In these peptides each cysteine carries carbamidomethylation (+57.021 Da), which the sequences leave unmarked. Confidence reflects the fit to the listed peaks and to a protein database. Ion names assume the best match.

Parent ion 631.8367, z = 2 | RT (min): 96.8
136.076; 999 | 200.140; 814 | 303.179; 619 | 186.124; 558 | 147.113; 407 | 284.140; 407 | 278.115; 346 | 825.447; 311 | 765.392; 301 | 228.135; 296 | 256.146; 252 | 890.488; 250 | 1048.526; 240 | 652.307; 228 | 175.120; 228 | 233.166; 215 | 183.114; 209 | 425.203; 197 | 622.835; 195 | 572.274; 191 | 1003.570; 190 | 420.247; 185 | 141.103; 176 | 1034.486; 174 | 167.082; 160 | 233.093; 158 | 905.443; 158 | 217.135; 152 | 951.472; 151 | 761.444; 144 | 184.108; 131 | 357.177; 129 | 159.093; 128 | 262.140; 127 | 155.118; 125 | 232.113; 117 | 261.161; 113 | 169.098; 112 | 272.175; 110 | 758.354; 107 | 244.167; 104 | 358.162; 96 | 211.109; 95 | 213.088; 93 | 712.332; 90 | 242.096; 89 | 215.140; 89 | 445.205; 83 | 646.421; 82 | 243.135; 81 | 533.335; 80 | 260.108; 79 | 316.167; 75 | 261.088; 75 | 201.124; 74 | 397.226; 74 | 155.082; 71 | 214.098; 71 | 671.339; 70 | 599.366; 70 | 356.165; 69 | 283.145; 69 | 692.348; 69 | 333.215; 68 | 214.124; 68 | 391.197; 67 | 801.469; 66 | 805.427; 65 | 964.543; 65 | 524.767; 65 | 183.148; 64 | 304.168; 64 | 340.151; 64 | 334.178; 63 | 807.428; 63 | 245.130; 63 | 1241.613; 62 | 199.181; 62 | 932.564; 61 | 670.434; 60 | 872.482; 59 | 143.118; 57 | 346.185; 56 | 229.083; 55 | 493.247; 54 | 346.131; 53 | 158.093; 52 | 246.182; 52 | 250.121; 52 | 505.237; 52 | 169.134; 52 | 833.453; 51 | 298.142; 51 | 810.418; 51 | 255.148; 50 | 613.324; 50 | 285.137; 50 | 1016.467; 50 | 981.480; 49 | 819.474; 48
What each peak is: 147.113 (y1 +K); 246.182 (y2 +V); 333.215 (y3 +S); 420.247 (y4 +S); 533.335 (y5 +I); 646.421 (y6 +L); 761.444 (y7 +D); 890.488 (y8 +E); 1003.570 (y9 +I); 260.108 (b2 +QM); 872.482 (y8-H2O); 242.096 (b2-H2O); 356.165 (b3-NH3); 712.332 (b6-H2O); 232.113 (a2); 622.835 (precursor-H2O(2+))
Peptide call: QMIEDLISSVK
How sure: 0.99
Chemical formula: C54H95N13O19S
Monoisotopic mass: 1261.6588 Da
Precursor mass error: +0.0 ppm
Matched intensity: 15%
Bond coverage: 9 of 10
Order not shown by the fragments: Q1-M2
Likely also present: NLEFSVFYDK (2+, m/z 631.31): 228.135 (b2); 262.140 (y2); 357.177 (b3); 425.203 (y3); 572.274 (y4); 905.443 (y7); 1034.486 (y8)

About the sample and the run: The biological source of the sample is Bombyx mori. Experimental condition: material: whole animal; time: pupa, day 3 post-pupation; stage: pupa. The proteins had been digested by trypsin. How were the spectra acquired? On Orbitrap Exploris 480, using HCD.